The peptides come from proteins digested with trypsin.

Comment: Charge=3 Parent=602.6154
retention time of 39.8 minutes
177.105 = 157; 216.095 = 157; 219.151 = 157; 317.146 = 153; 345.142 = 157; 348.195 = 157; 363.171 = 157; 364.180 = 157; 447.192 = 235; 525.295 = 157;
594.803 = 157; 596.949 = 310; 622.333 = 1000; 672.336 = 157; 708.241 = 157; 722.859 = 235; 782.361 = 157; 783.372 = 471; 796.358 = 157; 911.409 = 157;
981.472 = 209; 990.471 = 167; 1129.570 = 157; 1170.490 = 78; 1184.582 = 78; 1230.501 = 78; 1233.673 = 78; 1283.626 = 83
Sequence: GGTFTDVFAQC[Carbamidomethyl]PGGHVR, probability 0.90
Chemical formula: C78H116N24O24S | Calculated monoisotopic mass: 1804.8315 Da | Matched intensity: 39% | Backbone bonds with an ion: 6 of 16 | Measured neutral mass: 1804.824 Da
Assigned peaks: b3 = 216.10, b4 = 363.17, y5 = 525.30, prec-NH3(3+) = 596.95, y6 = 622.33, y7 = 782.36, y9 = 981.47